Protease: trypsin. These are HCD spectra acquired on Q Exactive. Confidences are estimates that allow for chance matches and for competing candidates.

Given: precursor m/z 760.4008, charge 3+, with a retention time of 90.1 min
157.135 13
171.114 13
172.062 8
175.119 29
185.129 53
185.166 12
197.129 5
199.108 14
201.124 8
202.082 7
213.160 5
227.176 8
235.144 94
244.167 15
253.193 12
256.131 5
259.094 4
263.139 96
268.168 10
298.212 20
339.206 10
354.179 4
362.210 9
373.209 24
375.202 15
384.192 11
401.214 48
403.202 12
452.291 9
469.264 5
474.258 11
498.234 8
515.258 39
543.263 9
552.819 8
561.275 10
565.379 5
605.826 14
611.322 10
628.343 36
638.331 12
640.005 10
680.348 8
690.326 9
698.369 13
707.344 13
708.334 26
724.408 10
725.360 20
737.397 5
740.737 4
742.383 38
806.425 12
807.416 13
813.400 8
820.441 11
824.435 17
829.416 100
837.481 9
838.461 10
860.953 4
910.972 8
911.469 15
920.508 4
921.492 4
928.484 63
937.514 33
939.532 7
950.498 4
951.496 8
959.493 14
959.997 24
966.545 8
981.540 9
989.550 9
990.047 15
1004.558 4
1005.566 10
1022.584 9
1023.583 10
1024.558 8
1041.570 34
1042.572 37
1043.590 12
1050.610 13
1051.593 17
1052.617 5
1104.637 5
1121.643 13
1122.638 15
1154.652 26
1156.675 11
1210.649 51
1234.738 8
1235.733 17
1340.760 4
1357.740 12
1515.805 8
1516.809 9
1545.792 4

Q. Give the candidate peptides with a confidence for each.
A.
1) VYVPTGFSAFPFELLHTPEK: 0.99

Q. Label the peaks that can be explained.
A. a2+ 235.144; internal PTG 256.131; b2+ 263.139; b3+ 362.210; y3+ 373.209; internal PTGF 403.202; y4+ 474.258; y10++ 605.826; y5+ 611.322; y6+ 724.408; internal PFELLH 737.397; y7-NH3+ 820.441; y7+ 837.481; y16++ 910.972; y16++ M+1 911.469; y17-H2O++ 950.498; y17++ 959.493; y17++ M+1 959.997; y10+ 1210.649; y11+ 1357.740; y13+ 1515.805; y13+ M+1 1516.809

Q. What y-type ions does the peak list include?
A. y3, y4, y5, y6, y7, y10, y11, y13, y16 and y17.